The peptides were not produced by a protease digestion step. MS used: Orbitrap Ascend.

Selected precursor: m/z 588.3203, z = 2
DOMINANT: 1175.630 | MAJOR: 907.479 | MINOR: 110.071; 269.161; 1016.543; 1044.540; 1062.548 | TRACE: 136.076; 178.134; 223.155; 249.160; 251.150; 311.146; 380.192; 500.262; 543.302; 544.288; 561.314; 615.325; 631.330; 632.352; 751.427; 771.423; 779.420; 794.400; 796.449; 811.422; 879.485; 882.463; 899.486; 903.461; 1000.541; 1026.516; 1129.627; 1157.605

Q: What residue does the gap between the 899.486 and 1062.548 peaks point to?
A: For a gap of 163.062, the match is tyrosine (Y), with residue mass 163.063.

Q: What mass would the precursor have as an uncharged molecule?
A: 1174.626 Da, from (m/z − 1.00728) × 2.

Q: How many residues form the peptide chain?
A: 9 residues.

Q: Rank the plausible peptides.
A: LYQRAFQHL
Certainty: 99%

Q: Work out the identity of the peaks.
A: y2 = 269.161; y4 = 544.288; y5 = 615.325; y6 = 771.423; y7 = 899.486; y8 = 1062.548; b4 = 561.314; b5 = 632.352; b6 = 779.420; b7 = 907.479; b8 = 1044.540; y2-H2O = 251.150; y3-NH3 = 380.192; y7-NH3 = 882.463; b4-H2O = 543.302; a2 = 249.160; a6 = 751.427; a7 = 879.485; a8 = 1016.543; precursor = 1175.630; imm. H = 110.071; imm. Y = 136.076

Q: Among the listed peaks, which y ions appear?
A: y2, y4, y5, y6, y7 and y8.

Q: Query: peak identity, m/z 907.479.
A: The identity of the m/z 907.479 peak is b7: the first 7 residues (LYQRAFQ), charge 1+.

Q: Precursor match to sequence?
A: The deviation from the calculated m/z of 588.3196 is +1.1 ppm.